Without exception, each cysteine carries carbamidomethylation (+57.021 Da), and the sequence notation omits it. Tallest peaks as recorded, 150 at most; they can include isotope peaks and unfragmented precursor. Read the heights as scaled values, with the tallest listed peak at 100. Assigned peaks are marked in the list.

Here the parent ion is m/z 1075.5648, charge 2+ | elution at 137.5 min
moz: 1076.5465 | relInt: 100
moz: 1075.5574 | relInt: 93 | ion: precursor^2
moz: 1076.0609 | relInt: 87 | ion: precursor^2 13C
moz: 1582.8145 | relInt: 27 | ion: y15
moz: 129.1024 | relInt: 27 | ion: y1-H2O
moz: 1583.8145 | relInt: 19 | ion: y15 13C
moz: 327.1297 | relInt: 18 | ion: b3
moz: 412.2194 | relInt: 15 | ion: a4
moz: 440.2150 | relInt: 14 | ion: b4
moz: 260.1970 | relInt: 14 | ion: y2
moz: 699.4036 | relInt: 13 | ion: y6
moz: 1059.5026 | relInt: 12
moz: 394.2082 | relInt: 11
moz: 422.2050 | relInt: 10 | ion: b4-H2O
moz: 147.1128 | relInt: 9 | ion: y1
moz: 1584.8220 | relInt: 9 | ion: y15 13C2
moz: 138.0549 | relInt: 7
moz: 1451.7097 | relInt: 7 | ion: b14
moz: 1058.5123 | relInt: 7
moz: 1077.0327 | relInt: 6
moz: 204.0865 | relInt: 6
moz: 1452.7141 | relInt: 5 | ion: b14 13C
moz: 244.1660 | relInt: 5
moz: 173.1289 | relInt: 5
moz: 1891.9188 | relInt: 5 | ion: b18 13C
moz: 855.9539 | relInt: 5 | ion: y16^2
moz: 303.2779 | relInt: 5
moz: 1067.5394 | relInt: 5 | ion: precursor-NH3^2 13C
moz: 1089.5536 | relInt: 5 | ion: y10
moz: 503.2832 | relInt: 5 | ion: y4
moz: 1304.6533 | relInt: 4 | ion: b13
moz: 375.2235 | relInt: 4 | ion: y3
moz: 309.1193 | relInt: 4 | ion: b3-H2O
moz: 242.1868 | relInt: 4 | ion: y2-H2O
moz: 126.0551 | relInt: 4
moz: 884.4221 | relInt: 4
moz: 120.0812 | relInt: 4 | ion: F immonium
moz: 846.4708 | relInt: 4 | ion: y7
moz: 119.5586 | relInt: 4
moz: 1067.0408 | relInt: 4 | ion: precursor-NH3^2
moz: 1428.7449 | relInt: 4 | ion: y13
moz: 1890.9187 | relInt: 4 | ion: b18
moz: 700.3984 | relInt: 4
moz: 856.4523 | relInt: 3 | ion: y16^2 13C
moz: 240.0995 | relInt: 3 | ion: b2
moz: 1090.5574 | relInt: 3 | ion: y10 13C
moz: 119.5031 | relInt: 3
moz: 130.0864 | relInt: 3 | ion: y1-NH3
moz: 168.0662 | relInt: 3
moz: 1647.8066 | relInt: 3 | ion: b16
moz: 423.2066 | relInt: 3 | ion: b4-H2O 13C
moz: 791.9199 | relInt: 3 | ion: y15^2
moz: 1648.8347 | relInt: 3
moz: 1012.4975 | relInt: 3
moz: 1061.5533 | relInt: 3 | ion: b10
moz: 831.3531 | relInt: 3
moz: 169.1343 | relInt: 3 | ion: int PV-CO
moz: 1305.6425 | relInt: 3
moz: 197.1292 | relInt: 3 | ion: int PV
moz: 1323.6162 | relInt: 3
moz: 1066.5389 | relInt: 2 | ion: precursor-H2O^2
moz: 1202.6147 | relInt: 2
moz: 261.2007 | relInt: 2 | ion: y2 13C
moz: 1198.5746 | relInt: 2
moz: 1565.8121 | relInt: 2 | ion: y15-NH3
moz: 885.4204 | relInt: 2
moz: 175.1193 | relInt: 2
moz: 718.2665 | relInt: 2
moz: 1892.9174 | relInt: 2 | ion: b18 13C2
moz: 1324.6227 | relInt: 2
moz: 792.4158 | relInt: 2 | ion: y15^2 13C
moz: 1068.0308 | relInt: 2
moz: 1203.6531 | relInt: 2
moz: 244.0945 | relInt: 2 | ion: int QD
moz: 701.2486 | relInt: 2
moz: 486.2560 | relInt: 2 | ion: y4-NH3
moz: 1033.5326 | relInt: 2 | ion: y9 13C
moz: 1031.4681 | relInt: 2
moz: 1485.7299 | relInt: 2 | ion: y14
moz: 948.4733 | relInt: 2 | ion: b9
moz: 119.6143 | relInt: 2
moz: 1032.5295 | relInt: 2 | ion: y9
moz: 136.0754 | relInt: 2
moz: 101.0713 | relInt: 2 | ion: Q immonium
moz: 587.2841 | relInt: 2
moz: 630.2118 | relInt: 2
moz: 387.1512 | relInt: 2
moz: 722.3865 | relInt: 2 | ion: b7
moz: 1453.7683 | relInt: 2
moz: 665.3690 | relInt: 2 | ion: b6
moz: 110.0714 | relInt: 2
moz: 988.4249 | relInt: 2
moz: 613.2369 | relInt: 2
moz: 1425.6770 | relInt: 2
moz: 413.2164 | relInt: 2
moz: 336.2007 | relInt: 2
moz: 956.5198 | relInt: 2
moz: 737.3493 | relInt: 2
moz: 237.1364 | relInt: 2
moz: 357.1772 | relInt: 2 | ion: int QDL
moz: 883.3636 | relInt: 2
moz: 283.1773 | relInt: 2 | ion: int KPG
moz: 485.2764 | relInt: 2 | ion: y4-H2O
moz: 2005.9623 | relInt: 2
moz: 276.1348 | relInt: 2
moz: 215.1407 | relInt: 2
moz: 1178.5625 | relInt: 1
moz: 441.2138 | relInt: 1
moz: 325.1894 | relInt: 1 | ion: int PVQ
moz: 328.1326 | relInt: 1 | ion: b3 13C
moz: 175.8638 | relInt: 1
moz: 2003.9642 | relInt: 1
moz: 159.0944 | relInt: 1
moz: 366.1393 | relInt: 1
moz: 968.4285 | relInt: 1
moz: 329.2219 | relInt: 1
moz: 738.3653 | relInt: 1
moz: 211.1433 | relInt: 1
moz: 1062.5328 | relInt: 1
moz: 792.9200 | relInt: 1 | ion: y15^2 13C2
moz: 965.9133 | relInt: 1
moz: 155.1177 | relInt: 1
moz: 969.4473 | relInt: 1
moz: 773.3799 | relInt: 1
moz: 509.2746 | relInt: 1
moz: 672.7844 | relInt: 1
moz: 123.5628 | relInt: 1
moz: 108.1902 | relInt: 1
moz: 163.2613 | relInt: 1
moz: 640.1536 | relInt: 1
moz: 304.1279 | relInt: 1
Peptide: [Gln->pyro-Glu]-QQSIKPGPELGGEFPVQDLK
Posterior probability: 0.99
Modified residues: cyclisation to pyroglutamate on the N-terminus
Monoisotopic mass: 2149.1055 Da
Precursor error: +4.4 ppm
Explained intensity: 64%
Bond coverage: 15 of 19
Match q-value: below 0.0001
Source protein: MAP kinase-activating death domain protein (MADD, Q8WXG6)
Protein positions: 1533-1552
Species: Homo sapiens
Observed mass: 2149.115 Da
Residues whose order the peaks leave open: Q1-Q2, P8-E9, G12-E13, P15-V16

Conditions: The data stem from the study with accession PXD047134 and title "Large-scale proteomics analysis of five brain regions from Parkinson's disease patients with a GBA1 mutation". Sample: Homo sapiens. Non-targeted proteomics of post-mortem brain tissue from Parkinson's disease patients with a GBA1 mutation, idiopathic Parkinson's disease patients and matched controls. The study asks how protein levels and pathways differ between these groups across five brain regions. The sample: material: brain tissue; clinical group: idiopathic Parkinson's disease. Digestion: trypsin. Acquisition details: instrument Q Exactive HF, fragmentation HCD.